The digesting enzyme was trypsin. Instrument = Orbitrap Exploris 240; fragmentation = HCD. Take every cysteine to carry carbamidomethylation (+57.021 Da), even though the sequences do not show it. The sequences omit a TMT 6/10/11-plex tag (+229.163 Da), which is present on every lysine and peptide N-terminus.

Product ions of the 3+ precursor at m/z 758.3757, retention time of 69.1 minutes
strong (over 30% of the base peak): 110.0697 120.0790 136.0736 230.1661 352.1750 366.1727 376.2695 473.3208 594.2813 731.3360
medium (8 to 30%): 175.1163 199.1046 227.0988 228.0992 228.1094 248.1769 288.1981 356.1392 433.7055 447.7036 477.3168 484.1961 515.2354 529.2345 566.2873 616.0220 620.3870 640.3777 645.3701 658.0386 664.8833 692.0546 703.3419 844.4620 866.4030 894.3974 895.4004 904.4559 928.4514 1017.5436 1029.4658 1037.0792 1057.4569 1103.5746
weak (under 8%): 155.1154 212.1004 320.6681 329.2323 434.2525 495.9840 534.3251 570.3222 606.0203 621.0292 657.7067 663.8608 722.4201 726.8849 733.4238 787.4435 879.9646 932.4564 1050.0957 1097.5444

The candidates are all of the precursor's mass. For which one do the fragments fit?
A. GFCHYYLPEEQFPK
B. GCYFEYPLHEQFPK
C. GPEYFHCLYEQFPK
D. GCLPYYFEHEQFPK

Which one? A, GFCHYYLPEEQFPK.

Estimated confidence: 99%
Fragment matches: 110.0697 is imm H; 120.0790 is imm F; 136.0736 is imm Y; 199.1046 is int PE-28; 227.0988 is int PE; 230.1661 is tag ion; 356.1392 is int PEE; 366.1727 is b4^2; 376.2695 is y1; 434.2525 is b2; 447.7036 is b5^2; 473.3208 is y2; 484.1961 is int PEEQ; 529.2345 is b6^2; 566.2873 is a3; 594.2813 is b3; 620.3870 is y3; 703.3419 is a4; 731.3360 is b4; 866.4030 is a5; 894.3974 is b5; 1029.4658 is a6; 1057.4569 is b6; 1103.5746 is y7